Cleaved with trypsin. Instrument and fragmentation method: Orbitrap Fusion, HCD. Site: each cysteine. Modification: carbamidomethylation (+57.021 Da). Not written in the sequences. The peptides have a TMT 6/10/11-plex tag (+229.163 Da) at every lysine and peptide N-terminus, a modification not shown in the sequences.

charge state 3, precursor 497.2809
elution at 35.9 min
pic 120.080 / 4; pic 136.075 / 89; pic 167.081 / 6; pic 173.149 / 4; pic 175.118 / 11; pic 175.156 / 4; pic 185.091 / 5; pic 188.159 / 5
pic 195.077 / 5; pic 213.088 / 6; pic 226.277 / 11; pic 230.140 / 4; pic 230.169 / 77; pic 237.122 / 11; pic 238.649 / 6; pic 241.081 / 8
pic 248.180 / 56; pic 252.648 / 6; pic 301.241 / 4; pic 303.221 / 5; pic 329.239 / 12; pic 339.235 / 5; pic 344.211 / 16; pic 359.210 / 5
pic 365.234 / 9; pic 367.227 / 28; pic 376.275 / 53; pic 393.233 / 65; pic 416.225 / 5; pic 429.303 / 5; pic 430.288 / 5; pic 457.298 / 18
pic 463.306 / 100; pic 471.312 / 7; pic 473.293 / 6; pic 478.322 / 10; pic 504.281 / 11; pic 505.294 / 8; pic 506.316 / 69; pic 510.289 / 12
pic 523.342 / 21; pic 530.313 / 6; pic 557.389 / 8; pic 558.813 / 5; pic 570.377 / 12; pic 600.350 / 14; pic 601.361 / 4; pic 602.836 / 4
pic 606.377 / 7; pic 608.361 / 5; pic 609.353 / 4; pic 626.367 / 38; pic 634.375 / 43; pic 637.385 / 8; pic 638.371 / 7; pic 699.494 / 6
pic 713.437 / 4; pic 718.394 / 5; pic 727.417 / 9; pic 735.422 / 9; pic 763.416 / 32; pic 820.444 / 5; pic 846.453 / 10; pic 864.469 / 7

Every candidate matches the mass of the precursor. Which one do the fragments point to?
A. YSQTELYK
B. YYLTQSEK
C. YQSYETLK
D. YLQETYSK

Choose D, YLQETYSK.

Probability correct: 99%
Fragment matches: {"immonium Y": 136.075, "cleaved tag": 230.169, "a1": 365.234, "y1": 376.275, "b1": 393.233, "y2": 463.306, "a2": 478.322, "b2": 506.316, "a3": 606.377, "y3-H2O": 608.361, "y3": 626.367, "b3": 634.375, "y4": 727.417, "a4": 735.422, "b4": 763.416, "b5-H2O": 846.453, "b5": 864.469}